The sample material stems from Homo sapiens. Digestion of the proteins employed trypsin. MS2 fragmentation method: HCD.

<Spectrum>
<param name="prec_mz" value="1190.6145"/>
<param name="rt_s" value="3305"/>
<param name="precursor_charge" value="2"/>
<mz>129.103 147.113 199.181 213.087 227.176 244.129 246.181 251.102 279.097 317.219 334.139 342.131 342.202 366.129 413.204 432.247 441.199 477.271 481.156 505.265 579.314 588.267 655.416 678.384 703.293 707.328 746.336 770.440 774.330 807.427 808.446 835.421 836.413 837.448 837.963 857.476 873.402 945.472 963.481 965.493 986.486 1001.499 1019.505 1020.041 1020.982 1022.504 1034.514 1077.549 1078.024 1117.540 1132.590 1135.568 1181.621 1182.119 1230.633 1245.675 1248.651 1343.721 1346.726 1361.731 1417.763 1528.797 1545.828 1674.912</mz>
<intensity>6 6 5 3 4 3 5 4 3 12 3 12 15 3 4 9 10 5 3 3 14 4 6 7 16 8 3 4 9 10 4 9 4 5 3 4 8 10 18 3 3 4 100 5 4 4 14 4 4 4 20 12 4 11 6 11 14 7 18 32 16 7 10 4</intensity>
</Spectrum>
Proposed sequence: ILDYSDKQATLIPDEVFDAVK (0.99)
Modified residues: none; Error: -2.7 ppm; Share of listed intensity explained: 86%; Protein's organism: Homo sapiens; Measured neutral mass: 2379.214 Da
Annotated peaks: y1 = 147.113 | y2 = 246.181 | y3 = 317.219 | y4 = 432.247 | y5 = 579.314 | y6 = 678.384 | y7 = 807.427 | y9 = 1019.505 | y10 = 1132.590 | y11 = 1245.675 | y12 = 1346.726 | y13 = 1417.763 | y14 = 1545.828 | y19++ = 1077.549 | b2 = 227.176 | b3 = 342.202 | b4 = 505.265 | b6 = 707.328 | b7 = 835.421 | b8 = 963.481 | b9 = 1034.514 | b10 = 1135.568 | b11 = 1248.651 | b12 = 1361.731 | y1-H2O = 129.103 | y9-H2O = 1001.499 | y14-NH3 = 1528.797 | b8-H2O = 945.472 | b11-H2O = 1230.633 | b12-H2O = 1343.721 | a2 = 199.181 | a4 = 477.271 | p-H2O++ = 1181.621 | p-NH3++ = 1182.119 | PD internal = 213.087 | DK internal = 244.129 | YS internal = 251.102 | DY internal = 279.097 | FDA internal = 334.139 | PDE internal = 342.131 | DYS internal = 366.129 | PDEV internal = 441.199 | DYSD internal = 481.156 | PDEVF internal = 588.267 | PDEVFD internal = 703.293